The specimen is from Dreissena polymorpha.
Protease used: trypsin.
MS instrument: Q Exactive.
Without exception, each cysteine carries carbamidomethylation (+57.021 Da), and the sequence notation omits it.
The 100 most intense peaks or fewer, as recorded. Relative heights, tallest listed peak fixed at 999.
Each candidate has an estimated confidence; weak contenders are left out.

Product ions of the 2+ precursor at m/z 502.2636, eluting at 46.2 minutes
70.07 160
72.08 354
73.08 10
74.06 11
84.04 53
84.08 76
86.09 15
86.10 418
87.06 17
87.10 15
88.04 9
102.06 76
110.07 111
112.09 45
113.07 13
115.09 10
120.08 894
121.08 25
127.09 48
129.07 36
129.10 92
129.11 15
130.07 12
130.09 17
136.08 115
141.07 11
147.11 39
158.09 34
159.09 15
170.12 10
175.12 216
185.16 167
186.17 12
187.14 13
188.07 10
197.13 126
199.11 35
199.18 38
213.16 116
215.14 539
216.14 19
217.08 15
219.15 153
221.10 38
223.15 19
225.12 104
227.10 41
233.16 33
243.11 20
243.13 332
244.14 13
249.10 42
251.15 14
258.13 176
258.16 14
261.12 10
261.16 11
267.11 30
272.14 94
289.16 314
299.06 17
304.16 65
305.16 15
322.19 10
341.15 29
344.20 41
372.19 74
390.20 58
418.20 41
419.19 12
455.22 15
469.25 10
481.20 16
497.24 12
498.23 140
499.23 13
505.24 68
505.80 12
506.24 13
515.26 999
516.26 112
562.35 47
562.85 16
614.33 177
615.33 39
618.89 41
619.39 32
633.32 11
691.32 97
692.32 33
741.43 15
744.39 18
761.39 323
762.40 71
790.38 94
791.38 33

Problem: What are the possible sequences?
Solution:
1. ELFVPENR (99%)

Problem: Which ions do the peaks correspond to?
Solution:
515.26	y4
120.08	immonium F
215.14	a2
86.10	immonium L/I
72.08	immonium V
243.13	b2
761.39	y6
289.16	y2
175.12	y1
614.33	y5
258.13	y4++
70.07	immonium P
498.23	y4-NH3
197.13	int. VP
516.26	y4 iso1
225.12	b2-H2O
272.14	y2-NH3
102.06	a1
372.19	b3-H2O
762.40	y6 iso1
390.20	b3
84.04	immonium E-H2O
112.09	immonium R-NH3
227.10	int. PE
344.20	int. FVP
418.20	y3
615.33	y5 iso1
199.11	int. PE-CO
158.09	y1-NH3
341.15	int. PEN
121.08	immonium F iso1
216.14	a2 iso1
87.06	immonium N
87.10	immonium L/I iso1
129.11	immonium R
244.14	b2 iso1
497.24	y4-H2O
73.08	immonium V iso1

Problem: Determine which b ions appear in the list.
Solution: b2 and b3.